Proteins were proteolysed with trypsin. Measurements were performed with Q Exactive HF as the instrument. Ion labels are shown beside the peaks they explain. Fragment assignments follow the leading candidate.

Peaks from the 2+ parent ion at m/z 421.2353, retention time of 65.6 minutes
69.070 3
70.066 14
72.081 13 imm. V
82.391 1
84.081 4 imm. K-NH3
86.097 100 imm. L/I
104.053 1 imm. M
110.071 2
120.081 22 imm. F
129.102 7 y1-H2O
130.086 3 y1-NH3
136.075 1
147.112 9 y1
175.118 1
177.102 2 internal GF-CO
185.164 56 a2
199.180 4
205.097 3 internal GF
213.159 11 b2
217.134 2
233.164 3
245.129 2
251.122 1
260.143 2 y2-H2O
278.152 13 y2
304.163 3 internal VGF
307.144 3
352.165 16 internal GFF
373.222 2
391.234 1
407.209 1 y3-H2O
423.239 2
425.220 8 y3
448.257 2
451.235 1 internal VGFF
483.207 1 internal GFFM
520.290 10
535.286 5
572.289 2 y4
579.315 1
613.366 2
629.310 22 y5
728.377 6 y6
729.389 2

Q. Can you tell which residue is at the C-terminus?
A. Lysine, written K.

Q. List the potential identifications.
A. IVGFFMK, 99%